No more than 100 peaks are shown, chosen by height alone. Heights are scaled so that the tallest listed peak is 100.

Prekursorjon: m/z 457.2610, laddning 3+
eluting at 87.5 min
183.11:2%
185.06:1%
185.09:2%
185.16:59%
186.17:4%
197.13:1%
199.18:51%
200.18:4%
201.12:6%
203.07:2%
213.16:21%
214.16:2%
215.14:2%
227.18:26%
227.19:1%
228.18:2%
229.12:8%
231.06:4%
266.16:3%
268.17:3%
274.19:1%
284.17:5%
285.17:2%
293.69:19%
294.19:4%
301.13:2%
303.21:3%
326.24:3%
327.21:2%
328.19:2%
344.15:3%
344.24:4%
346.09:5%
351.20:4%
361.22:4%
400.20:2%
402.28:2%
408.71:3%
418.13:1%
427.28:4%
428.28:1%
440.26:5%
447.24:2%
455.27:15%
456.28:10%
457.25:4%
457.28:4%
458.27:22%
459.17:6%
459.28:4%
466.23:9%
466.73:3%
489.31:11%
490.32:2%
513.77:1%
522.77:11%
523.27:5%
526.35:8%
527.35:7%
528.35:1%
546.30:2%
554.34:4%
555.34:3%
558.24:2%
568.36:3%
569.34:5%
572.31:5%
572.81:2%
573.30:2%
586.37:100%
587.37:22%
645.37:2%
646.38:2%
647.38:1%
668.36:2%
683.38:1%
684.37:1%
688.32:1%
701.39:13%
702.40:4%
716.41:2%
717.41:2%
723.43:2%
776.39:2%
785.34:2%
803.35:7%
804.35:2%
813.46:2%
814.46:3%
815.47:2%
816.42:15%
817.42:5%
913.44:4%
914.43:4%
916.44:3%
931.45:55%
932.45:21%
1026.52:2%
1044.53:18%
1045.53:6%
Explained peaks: 303.21 y2, 402.28 y3, 489.31 y4, 586.37 y5, 293.69 y5(2+), 701.39 y6, 351.20 y6(2+), 816.42 y7, 408.71 y7(2+), 931.45 y8, 466.23 y8(2+), 1044.53 y9, 522.77 y9(2+), 572.31 y10(2+), 227.18 b2, 326.24 b3, 568.36 y5-18, 569.34 y5-17, 683.38 y6-18, 684.37 y6-17, 400.20 y7-17(2+), 913.44 y8-18, 914.43 y8-17, 1026.52 y9-18, 513.77 y9-18(2+), 199.18 a2, 185.09 internal PS, 185.16 internal LV-28, 201.12 internal ID-28, 203.07 internal DD-28, 213.16 internal LV, 229.12 internal ID, 231.06 internal DD, 328.19 internal VID, 344.15 internal IDD, 346.09 internal DDD, 440.26 internal PSVR, 459.17 internal IDDD, 186.17 internal LV-28 iso1, 200.18 a2 iso1, 214.16 internal LV iso1, 228.18 b2 iso1, 294.19 y5(2+) iso1, 466.73 y8(2+) iso1, 490.32 y4 iso1, 523.27 y9(2+) iso1, 572.81 y10(2+) iso1, 587.37 y5 iso1, 702.40 y6 iso1, 817.42 y7 iso1, 932.45 y8 iso1, 1045.53 y9 iso1
Candidate peptides:
* ILVIDDDPSVRK (99%)
Molecular formula: C60H104N16O20
Calculated mass: 1368.7613 Da
Backbone bonds with an ion: 9 of 11
Probable co-eluting peptide: RLGQVPAVVYHK/3 at m/z 456.27, with 284.17 y2, 327.21 b3, 447.24 y3, 455.27 b4, 546.30 y4, 554.34 b5, 645.37 y5, 716.41 y6, 813.46 y7

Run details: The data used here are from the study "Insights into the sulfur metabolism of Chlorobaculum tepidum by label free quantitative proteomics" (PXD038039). Species sampled: Chlorobaculum tepidum TLS. Recorded for this sample: material: whole cell lysate; time: 40 hours post incubation. Proteolytic enzyme: trypsin. Fragmentation type: HCD.